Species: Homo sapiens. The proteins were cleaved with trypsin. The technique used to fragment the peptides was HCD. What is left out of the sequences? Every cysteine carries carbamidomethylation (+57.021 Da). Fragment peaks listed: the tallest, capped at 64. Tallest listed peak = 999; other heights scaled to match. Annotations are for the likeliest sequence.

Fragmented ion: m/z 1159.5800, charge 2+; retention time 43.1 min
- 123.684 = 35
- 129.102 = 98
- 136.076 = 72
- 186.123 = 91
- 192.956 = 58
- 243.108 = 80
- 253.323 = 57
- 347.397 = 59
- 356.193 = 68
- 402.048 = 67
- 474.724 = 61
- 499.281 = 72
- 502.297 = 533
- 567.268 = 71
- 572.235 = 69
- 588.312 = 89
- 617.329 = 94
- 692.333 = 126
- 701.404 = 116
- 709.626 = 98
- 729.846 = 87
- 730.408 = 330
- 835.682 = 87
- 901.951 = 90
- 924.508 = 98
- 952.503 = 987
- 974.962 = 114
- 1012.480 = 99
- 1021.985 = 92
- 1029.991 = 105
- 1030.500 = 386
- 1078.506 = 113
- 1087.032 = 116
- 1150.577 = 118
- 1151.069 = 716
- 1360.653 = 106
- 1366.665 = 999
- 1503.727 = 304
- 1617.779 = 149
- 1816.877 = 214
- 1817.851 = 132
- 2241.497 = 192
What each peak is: 129.102 is y1-H2O, 136.076 is imm(Y), 186.123 is GK internal, 243.108 is NQ internal, 356.193 is NQI internal, 502.297 is y4, 588.312 is b6, 617.329 is y5, 701.404 is b7, 730.408 is y6, 924.508 is a9, 952.503 is b9, 1029.991 is b18++, 1150.577 is prec-H2O++, 1151.069 is prec-NH3++, 1366.665 is y11, 1503.727 is y12, 1617.779 is y13, 1816.877 is b16
Peptide call: ISGKMALNHPYFNDLDNQIK (prob. 0.90)
Modifications: none | Monoisotopic mass: 2317.1525 Da | Precursor error: -3.0 ppm | Share of listed intensity explained: 69% | Cleavages seen: 8 of 19 | Protein match: Cyclin-dependent kinase 1 (CDK1, P06493) | Protein's organism: Homo sapiens | Precursor neutral mass: 2317.145 Da